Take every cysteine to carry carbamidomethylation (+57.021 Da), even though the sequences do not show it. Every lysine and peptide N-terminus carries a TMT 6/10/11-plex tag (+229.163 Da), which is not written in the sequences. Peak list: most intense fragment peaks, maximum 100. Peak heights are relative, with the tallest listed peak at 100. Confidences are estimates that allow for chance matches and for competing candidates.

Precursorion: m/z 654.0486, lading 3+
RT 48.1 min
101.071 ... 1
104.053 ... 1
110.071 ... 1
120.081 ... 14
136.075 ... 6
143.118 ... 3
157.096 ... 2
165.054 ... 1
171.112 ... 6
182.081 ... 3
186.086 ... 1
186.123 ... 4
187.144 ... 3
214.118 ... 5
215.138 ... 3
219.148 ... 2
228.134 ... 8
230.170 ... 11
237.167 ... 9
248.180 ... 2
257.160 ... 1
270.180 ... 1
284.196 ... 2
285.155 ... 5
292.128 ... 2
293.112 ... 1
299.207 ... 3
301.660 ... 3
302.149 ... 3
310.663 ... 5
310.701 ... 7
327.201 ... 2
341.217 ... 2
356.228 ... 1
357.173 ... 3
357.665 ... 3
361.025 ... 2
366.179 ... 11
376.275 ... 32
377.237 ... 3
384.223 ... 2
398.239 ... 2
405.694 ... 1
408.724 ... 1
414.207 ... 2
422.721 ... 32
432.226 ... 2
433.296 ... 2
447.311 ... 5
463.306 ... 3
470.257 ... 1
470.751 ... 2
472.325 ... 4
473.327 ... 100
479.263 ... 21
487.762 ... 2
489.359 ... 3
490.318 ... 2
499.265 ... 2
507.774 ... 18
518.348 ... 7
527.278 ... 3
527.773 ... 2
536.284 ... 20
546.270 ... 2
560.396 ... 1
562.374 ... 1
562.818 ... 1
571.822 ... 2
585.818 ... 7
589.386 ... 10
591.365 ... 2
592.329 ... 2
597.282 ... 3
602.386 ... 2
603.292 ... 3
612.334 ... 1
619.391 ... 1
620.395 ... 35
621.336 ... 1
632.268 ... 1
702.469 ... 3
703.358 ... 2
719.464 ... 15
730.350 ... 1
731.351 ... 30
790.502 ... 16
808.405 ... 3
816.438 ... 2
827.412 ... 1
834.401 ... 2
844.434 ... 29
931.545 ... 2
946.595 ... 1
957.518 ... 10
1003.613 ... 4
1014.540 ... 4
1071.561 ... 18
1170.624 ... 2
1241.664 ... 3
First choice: DSNGQLLGGVAVFPK (prob. 99%)
PTMs: only the fixed ones
Error: +2.3 ppm
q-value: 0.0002
Residues the ladder does not order: D1-S2
Peak assignments: {"Q immonium": 101.071, "F immonium": 120.081, "internal LG-28": 143.118, "internal GV": 157.096, "internal LG": 171.112, "internal GQ": 186.086, "internal GGV": 214.118, "internal LGG": 228.134, "whole tag": 230.170, "y(2)^2": 237.167, "internal VAV": 270.180, "internal LLG": 284.196, "internal GGVA": 285.155, "y(3)^2": 310.701, "internal LGGV": 327.201, "internal LLGG": 341.217, "y(1)": 376.275, "b(2)": 432.226, "y(2)": 473.327, "b(3)": 546.270, "y(3)-18": 602.386, "b(4)": 603.292, "y(3)": 620.395, "a(5)": 703.358, "y(4)": 719.464, "b(5)": 731.351, "y(5)": 790.502, "a(6)": 816.438, "b(6)-17": 827.412, "b(6)": 844.434, "y(7)": 946.595, "b(7)": 957.518, "y(8)": 1003.613, "b(8)": 1014.540, "b(9)": 1071.561, "b(10)": 1170.624, "b(11)": 1241.664}

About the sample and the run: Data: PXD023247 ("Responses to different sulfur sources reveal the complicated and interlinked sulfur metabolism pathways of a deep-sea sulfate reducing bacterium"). The sample was obtained from Oceanidesulfovibrio marinus. Sample details: run type: fraction series; strain: CS1; material: cells. Enzyme used for proteolysis: trypsin. Mass spectrometer: Q Exactive Plus. Fragmentation method: HCD.